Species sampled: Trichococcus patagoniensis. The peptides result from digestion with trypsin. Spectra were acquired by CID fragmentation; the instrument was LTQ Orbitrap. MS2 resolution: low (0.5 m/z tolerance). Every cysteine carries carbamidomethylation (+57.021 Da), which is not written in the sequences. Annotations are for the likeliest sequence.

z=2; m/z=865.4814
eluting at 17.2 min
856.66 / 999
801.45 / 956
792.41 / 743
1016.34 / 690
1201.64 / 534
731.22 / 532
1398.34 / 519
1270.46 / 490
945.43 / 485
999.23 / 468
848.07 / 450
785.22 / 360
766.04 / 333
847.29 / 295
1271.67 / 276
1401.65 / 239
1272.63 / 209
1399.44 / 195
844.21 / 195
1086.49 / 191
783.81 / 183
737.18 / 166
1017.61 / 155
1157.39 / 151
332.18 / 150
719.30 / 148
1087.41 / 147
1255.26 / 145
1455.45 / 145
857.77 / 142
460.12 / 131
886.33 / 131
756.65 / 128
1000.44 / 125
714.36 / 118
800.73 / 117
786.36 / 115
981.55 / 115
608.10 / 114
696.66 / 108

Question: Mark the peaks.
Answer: y3 (332.18), y4 (460.12), b7 or y7-17 (714.36), y7 (731.22), y15^2 (766.04), b8 (785.22), b8+i (786.36), b16^2 or y16-18^2 (792.41), y16^2 (801.45), y8 (844.21), precursor-18^2 (856.66), b9 (886.33), y9 (945.43), b10 (999.23), y10 (1016.34), b11 (1086.49), b12 (1157.39), y12 (1201.64), b13 (1270.46), y14 (1401.65), b15 (1455.45)

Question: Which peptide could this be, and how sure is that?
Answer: KAEEANAATISALKGQK, 99%

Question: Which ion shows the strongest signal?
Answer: The peak at m/z 856.66 is the ion precursor-18^2, which here means the whole peptide after loss of water.

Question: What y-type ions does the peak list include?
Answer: y3, y4, y7, y8, y9, y10, y12, y14, y15 and y16.

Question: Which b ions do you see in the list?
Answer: b8, b9, b10, b11, b12, b13 and b15.

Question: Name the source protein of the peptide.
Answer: Large ribosomal subunit protein bL9 (rplI, A0A2T5III4), residues 34 to 50.